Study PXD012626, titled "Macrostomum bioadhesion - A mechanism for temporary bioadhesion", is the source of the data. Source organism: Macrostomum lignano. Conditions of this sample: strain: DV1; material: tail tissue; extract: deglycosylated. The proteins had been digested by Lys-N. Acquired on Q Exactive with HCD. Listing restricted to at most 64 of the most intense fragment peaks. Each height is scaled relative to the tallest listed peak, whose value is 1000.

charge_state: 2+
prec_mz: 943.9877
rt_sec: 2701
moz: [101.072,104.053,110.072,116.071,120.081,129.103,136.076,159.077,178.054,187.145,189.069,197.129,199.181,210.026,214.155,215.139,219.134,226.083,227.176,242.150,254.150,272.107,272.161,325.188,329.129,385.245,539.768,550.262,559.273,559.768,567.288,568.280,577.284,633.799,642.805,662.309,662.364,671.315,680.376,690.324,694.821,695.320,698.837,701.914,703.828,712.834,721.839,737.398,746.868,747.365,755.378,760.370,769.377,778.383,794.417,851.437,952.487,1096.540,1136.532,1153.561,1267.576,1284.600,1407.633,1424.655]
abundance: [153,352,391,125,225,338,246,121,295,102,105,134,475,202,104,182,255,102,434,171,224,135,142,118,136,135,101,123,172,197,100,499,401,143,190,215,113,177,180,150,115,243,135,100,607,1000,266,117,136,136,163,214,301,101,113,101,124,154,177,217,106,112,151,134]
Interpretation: QLTHSLGGGTGSGMGTLLIS
Confidence in the match: 0.99
Other possibilities: nothing close
Modifications: none
Theoretical neutral mass: 1885.9568 Da
Precursor error: +2.2 ppm
Share of listed intensity explained: 67%
Cleavages seen: 14 of 19
Measured neutral mass: 1885.961 Da
Termini: one end was not made by the enzyme
Residues the ladder does not order: Q1-L2, T3-S5, G11-S12, I19-S20
Peaks accounted for: 101.07 a1, 104.05 immonium M, 110.07 immonium H, 159.08 int(GT), 187.15 int(LT-CO), 189.07 int(GM), 197.13 int(LT-H2O), 199.18 int(LL-CO), 214.16 a2, 215.14 int(LT), 219.13 y2, 227.18 int(LL), 242.15 b2, 254.15 int(GTL-H2O), 272.16 int(GTL), 325.19 b3-H2O, 385.25 int(GTLL), 539.77 b12-H2O++, 550.26 b5-NH3, 567.29 b5, 568.28 b13-H2O++, 577.28 b13++, 633.80 b14-H2O++, 642.81 b14++, 662.31 b15-H2O++, 662.36 b6-H2O, 671.32 b15++, 680.38 b6, 712.83 b16-H2O++, 721.84 b16++, 737.40 b7, 769.38 b17-H2O++, 778.38 b17++, 794.42 b8, 851.44 b9, 952.49 b10, 1096.54 b12, 1136.53 b13-NH3, 1153.56 b13, 1267.58 b14-NH3, 1284.60 b14, 1424.66 b16-H2O